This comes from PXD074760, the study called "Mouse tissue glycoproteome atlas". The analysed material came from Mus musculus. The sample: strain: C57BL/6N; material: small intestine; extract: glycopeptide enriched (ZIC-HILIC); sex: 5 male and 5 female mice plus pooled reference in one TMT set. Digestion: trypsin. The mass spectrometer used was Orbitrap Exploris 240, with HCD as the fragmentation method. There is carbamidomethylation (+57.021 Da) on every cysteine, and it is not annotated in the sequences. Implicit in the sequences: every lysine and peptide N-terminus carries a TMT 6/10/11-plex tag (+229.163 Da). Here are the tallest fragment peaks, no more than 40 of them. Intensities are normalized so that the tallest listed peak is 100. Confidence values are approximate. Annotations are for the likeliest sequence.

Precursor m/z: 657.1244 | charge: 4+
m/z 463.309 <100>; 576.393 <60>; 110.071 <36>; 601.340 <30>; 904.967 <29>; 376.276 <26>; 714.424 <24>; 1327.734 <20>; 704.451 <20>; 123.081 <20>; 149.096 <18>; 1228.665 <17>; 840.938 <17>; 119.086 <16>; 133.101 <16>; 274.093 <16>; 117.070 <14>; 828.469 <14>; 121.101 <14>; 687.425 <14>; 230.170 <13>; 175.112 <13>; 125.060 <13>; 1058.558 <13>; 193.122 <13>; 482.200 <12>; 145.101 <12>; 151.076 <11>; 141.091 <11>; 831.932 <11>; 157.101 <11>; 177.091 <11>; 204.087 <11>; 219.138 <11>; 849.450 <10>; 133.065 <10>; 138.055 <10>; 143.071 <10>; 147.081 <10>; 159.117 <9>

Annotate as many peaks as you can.
376.276 -> y1+; 463.309 -> y2+; 576.393 -> y3+; 704.451 -> y4+; 601.340 -> b3+; 714.424 -> b4+; 828.469 -> b5+; 1058.558 -> b7+; 1228.665 -> b9+; 1327.734 -> b10+; 840.938 -> b13++; 904.967 -> b14++; 687.425 -> y4-NH3+; 831.932 -> b13-H2O++; 482.200 -> internal HSEQ; 110.071 -> H immonium; 230.170 -> tag ion

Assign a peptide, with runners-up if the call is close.
#1 IEELNTQ(+0.98)VAVHSEQIQISK - probable

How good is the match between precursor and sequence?
Theoretical m/z 657.1179; mass error +9.8 ppm.